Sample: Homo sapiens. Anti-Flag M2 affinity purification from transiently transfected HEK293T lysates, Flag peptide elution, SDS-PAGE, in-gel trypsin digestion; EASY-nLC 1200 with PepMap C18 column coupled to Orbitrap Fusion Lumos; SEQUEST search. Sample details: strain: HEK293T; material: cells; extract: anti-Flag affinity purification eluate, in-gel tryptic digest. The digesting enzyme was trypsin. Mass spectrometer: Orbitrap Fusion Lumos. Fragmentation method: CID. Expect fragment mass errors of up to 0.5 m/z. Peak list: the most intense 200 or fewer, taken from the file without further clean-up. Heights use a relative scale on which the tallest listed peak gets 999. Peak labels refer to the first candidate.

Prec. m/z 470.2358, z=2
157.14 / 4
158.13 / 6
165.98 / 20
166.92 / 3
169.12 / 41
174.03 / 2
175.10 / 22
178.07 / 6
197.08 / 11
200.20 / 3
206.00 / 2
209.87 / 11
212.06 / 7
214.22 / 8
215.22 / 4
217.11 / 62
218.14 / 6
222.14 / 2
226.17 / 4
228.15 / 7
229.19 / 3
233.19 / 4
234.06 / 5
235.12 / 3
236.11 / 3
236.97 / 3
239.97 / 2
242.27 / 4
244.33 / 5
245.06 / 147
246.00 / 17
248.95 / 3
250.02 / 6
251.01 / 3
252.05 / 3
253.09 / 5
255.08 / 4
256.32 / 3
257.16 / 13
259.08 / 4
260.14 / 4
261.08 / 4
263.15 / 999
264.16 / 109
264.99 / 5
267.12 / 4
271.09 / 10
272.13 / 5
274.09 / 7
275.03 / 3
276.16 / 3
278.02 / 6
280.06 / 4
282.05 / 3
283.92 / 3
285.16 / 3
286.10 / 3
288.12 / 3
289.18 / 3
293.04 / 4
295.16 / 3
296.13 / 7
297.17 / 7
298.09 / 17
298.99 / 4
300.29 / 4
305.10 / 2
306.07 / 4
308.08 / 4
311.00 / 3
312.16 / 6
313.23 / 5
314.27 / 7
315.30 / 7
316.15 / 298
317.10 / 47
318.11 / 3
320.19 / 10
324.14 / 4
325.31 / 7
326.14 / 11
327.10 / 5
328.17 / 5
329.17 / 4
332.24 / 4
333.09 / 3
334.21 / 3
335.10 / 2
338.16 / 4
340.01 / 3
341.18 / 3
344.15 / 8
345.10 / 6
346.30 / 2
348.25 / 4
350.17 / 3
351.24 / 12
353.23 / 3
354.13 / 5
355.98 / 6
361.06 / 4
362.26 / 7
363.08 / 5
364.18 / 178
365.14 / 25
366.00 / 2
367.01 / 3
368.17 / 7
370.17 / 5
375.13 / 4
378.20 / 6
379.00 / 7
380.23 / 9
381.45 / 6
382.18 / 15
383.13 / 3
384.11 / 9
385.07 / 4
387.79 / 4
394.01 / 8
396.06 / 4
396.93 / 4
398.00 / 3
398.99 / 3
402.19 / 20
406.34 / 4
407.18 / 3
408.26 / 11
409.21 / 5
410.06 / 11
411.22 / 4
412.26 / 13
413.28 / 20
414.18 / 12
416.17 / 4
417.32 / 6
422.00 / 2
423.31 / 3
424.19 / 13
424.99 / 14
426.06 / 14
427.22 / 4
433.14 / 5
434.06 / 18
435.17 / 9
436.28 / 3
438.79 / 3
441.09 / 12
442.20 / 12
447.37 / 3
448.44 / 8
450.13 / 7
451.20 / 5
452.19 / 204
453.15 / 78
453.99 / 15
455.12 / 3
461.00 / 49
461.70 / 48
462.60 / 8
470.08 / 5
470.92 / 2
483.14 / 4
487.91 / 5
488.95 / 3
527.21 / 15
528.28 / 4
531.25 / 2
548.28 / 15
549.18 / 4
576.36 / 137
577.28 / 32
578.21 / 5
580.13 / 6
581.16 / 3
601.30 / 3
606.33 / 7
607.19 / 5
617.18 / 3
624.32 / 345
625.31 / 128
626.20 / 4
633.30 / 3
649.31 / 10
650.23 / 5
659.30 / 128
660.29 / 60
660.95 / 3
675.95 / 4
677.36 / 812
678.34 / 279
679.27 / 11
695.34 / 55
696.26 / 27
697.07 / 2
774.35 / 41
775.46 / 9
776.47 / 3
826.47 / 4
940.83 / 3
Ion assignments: y1 = 165.98 | a2 = 217.11 | b2 = 245.06 | y2 = 263.15 | b3 = 316.15 | y3 = 364.18 | y3+i = 365.14 | b5 = 576.36 | b5+i = 577.28 | y5 = 624.32 | y5+i = 625.31 | b6-18 = 659.30 | b6-18+i = 660.29 | b6 = 677.36 | b6+i = 678.34 | y6 = 695.34 | y6+i = 696.26 | b7 = 774.35 | b7+i = 775.46
Rank 1: LMAPYTPF (confidence 99%)
PTMs: none; Chemical formula: C46H66N8O11S; Bonds covered: 5 of 7; Protein match: Isoleucine--tRNA ligase, cytoplasmic (IARS1, P41252); Organism: Homo sapiens; Neutral mass: 938.457 Da; Termini: one end was not made by the enzyme